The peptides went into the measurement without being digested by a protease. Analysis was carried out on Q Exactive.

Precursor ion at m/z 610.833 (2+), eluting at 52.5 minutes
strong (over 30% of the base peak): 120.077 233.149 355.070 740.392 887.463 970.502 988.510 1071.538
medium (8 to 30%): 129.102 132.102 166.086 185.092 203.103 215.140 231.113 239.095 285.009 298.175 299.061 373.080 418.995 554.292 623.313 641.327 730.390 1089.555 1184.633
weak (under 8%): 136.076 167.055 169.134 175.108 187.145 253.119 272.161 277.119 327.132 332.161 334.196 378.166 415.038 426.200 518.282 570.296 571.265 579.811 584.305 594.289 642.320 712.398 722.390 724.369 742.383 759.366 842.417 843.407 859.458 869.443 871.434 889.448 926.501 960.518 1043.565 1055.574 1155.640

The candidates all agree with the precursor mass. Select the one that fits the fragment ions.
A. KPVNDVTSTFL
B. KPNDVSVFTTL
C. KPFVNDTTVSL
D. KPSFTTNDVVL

Candidate B: KPNDVSVFTTL. Matched fragment ions of the b and y series: 3 for A, 9 for B, 2 for C and 2 for D.

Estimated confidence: 0.99
Peak labels:
132.102 y1
175.108 int(TT-28)
185.092 int(TT-18)
203.103 int(TT)
215.140 y2-18
233.149 y2
327.132 int(PND)
334.196 y3
426.200 int(PNDV)
554.292 b5
623.313 b6-18
641.327 b6
712.398 a7
722.390 b7-18
740.392 b7
869.443 b8-18
887.463 b8
960.518 a9
970.502 b9-18
988.510 b9
1071.538 b10-18
1089.555 b10